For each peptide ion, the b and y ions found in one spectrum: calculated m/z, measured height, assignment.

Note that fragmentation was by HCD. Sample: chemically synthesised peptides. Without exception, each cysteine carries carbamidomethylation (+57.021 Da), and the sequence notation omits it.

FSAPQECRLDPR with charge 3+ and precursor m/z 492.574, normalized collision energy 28
175.119	3	y1
235.108	8	b2
272.172	100	y2
537.261	1	y8++
545.261	2	b9++
585.788	14	y9++
602.774	2	b10++
621.306	10	y10++
664.822	12	y11++

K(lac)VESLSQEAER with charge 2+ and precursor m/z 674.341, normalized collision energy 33
175.119	11	y1
300.192	19	b2
304.162	2	y2
375.199	6	y3
429.234	8	b3
504.241	4	y4
516.266	3	b4
629.350	1	b5
632.300	5	y5
719.332	29	y6
832.416	12	y7
919.448	36	y8
1048.491	100	y9
1147.559	19	y10

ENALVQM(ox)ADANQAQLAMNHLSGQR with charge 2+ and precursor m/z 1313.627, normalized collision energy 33
175.119	48	y1
244.093	36	b2
315.130	100	b3
360.199	21	y3
428.214	25	b4
447.231	52	y4
560.315	30	y5
697.374	34	y6
811.417	51	y7
942.457	53	y8
1013.495	65	y9
1126.579	47	y10
1254.637	37	y11
1325.674	65	y12
1453.733	24	y13
1567.776	36	y14
1638.813	47	y15
1753.840	23	y16
1824.877	18	y17

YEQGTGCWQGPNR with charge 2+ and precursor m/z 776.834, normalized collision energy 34
175.119	35	y1
293.113	22	b2
386.215	21	y3
443.236	85	y4
571.295	33	y5
757.374	43	y6
917.405	22	y7
974.426	59	y8
1075.474	32	y9
1132.495	100	y10
1260.554	41	y11

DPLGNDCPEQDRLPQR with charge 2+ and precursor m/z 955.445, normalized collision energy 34
175.119	21	y1
213.087	7	b2
326.171	3	b3
400.230	13	y3
497.235	7	b5
513.314	8	y4
569.802	4	y9++
649.817	58	y10++
669.415	14	y5
897.931	100	y15++
912.501	8	y7
1041.544	7	y8
1138.596	9	y9
1510.659	5	b13

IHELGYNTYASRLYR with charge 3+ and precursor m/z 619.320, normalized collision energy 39
175.119	64	y1
251.150	100	b2
338.182	11	y2
380.193	42	b3
383.222	4	y6++
451.266	14	y3
464.754	5	y7++
493.277	2	b4
515.277	8	y8++
572.299	9	y9++
653.831	10	y10++
682.341	43	y11++
694.399	3	y5
713.362	3	b6
738.883	73	y12++
765.437	7	y6
803.405	67	y13++
871.934	3	y14++
928.500	3	y7
1029.548	3	y8
1143.591	3	y9
1363.675	2	y11

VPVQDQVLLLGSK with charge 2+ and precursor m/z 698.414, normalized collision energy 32
147.113	6	y1
197.128	56	b2
234.145	8	y2
291.166	30	y3
296.197	8	b3
404.250	25	y4
424.255	5	b4
517.334	18	y5
539.282	5	b5
550.819	6	y10++
600.353	4	y11++
630.419	21	y6
648.880	100	y12++
667.341	12	b6
729.487	12	y7
766.409	7	b7
857.545	15	y8
879.493	8	b8
972.572	37	y9
992.578	7	b9
1100.631	61	y10
1199.699	33	y11
1296.752	8	y12

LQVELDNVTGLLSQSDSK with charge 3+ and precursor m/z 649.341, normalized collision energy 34
147.113	11	y1
234.145	24	y2
242.150	49	b2
341.218	14	b3
349.172	11	y3
436.204	32	y4
470.261	16	b4
564.262	20	y5
583.345	10	b5
651.294	100	y6
698.372	12	b6
764.378	66	y7
812.415	25	b7
877.463	16	y8
911.483	9	b8
934.484	58	y9
1012.531	2	b9
1035.532	52	y10
1069.552	9	b10
1134.600	2	y11

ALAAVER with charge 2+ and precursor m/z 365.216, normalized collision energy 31
175.119	21	y1
185.128	26	b2
256.166	5	b3
304.162	5	y2
403.230	12	y3
474.267	29	y4
545.304	100	y5
658.388	3	y6

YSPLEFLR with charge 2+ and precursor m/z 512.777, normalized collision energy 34
175.119	15	y1
251.103	13	b2
288.203	4	y2
339.203	1	y5++
387.729	67	y6++
431.245	3	y7++
435.271	23	y3
564.314	78	y4
677.398	65	y5
774.451	100	y6
861.483	17	y7

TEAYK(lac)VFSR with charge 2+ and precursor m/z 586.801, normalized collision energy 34
175.119	60	y1
231.098	67	b2
262.151	10	y2
302.135	24	b3
354.706	4	y5++
409.219	22	y3
436.237	11	y6++
508.288	42	y4
536.277	3	y8++
708.404	55	y5
871.467	50	y6
942.504	100	y7
1071.547	7	y8

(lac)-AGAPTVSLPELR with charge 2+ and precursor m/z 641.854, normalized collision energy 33
144.066	15	b1
175.119	25	y1
201.087	81	b2
272.124	18	b3
288.203	37	y2
369.177	5	b4
417.246	13	y3
506.295	17	y9++
514.298	33	y4
570.325	2	y11++
627.382	9	y5
714.414	55	y6
813.483	34	y7
914.531	22	y8
1011.583	100	y9

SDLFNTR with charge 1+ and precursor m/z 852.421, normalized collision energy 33
175.119	16	y1
203.066	2	b2
276.167	5	y2
316.150	17	b3
390.210	2	y3
463.219	4	b4
537.278	3	y4
577.262	2	b5
650.362	100	y5
678.309	3	b6